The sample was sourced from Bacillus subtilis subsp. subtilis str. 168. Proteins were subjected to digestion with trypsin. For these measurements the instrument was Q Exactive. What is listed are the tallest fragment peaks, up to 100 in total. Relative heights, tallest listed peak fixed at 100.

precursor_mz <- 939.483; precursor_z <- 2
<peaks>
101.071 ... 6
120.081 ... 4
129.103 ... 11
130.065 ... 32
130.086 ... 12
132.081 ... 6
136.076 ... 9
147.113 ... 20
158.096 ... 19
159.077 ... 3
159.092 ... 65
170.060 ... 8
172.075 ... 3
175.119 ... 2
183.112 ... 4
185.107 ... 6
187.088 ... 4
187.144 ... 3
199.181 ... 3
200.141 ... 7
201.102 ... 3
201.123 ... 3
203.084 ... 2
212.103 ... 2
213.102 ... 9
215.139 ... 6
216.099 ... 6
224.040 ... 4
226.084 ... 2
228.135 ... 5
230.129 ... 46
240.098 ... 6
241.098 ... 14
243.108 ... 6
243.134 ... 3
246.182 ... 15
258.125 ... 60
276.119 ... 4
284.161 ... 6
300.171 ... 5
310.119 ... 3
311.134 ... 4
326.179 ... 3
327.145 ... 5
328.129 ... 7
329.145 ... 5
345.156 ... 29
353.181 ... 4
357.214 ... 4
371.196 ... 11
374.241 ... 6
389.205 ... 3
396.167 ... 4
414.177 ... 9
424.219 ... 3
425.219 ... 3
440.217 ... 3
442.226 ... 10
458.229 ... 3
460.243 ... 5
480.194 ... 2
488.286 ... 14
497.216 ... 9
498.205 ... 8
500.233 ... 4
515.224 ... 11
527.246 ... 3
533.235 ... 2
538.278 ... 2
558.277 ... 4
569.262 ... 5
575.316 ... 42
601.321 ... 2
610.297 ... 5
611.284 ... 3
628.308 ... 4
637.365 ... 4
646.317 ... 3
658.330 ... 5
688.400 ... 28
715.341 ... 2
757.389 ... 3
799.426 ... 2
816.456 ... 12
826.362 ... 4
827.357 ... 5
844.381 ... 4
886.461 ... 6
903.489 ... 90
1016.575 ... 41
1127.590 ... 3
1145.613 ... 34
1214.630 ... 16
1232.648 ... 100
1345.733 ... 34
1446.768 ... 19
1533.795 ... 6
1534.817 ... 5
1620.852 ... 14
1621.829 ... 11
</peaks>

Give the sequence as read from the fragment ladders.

With m/z 939.483 and charge 2+, the precursor has a neutral mass of 1876.951 Da.

y series read C-terminus first; origin at water plus a proton (19.018):
y1 147.113: +128.095 = K
y2 246.182: +99.069 = V
y3 374.241: +128.059 = Q
y4 488.286: +114.045 = N
y5 575.316: +87.030 = S
y6 688.400: +113.084 = L/I
y7 816.456: +128.056 = Q
y8 903.489: +87.033 = S
y9 1016.575: +113.086 = L/I
y10 1145.613: +129.038 = E
y11 1232.648: +87.035 = S
y12 1345.733: +113.085 = L/I
y13 1446.768: +101.035 = T
Interval from the last y ion to the full peptide (MH+): 431.19 = an unresolved gap

The b series goes from the N-terminus, and its starting value is a proton (1.007):
b2 258.125: +257.118 = a gap that fits A + W, or E + K, or E + Q (order open)
b3 345.156: +87.031 = S
b5 533.235: +188.079 = a gap that fits G + M, or S + T (order open)
b6 646.317: +113.082 = L/I

Joining the ladders at b 345.156 and y 1446.768: 87.04 = S

From these steps alone: [257.118]SSTLSELSQLSNQVK. L stands for leucine or isoleucine, which have the same mass.

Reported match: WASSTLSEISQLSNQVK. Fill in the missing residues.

- WA: calculated 257.116, observed 257.118
Whole peptide: calculated 1876.953 Da, measured 1876.951.

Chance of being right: 0.99
Fragment matches: y1 = 147.113; y2 = 246.182; y3 = 374.241; y4 = 488.286; y5 = 575.316; y6 = 688.400; y7 = 816.456; y8 = 903.489; y9 = 1016.575; y10 = 1145.613; y11 = 1232.648; y12 = 1345.733; y13 = 1446.768; y15 = 1620.852; b2 = 258.125; b3 = 345.156; b5 = 533.235; b6 = 646.317; y1-H2O = 129.103; y1-NH3 = 130.086; y3-NH3 = 357.214; y7-NH3 = 799.426; y8-NH3 = 886.461; y11-H2O = 1214.630; b3-H2O = 327.145; b4-H2O = 414.177; b5-H2O = 515.224; b6-H2O = 628.308; b7-H2O = 715.341; b8-H2O = 844.381; a2 = 230.129; AS internal = 159.077; LS-H2O internal = 183.112; TL-CO internal = 187.144; QV-CO internal = 200.141; LS internal = 201.123; TL internal = 215.139; SQ internal = 216.099; QV internal = 228.135; NQ internal = 243.108; EI internal = 243.134; SST internal = 276.119; SSTL internal = 389.205; imm(Q) = 101.071; imm(W) = 159.092